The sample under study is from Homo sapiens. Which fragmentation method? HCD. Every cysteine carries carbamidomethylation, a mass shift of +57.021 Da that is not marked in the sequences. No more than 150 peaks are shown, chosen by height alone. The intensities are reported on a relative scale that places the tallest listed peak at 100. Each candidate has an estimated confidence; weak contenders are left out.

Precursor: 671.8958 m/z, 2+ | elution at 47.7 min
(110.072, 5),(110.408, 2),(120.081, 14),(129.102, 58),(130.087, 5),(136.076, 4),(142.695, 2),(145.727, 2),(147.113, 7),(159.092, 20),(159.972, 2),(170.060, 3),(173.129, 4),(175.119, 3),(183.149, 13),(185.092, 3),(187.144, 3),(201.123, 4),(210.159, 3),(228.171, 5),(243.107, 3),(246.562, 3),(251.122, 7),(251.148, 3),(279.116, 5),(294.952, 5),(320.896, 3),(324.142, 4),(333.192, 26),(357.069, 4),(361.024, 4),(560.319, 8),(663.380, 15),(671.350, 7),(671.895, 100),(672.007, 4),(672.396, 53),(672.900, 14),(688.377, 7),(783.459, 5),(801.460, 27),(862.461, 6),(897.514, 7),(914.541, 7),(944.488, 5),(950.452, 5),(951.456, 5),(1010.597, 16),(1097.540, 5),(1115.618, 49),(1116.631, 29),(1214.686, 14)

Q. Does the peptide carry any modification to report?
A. No, none.

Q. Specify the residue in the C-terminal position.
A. It is lysine (K).

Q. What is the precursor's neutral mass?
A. Mass (neutral) 1341.777 Da, computed as (m/z − 1.00728) × 2.

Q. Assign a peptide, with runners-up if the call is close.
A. KVSNLLQNIWK (99%)

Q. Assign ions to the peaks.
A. 129.10 y1-H2O, 130.09 y1-NH3, 147.11 y1, 159.09 imm(W), 210.16 b2-H2O, 228.17 b2, 243.11 QN internal, 333.19 y2, 560.32 y4, 663.38 parent-NH3^2, 671.90 parent^2, 672.40 parent^2 13C, 672.90 parent^2 13C2, 688.38 y5, 801.46 y6, 897.51 b8, 914.54 y7, 1010.60 b9, 1115.62 y9, 1116.63 y9 13C, 1214.69 y10

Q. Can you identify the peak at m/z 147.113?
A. Identity of m/z 147.113: y1 - the last residue (K), charge 1+.

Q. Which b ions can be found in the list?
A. b2, b8 and b9.

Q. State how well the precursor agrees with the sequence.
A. theoretical_mz=671.8957; error=+0.1 ppm.

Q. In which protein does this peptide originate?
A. Ubiquitin carboxyl-terminal hydrolase 38 (USP38, Q8NB14), residues 197 to 207.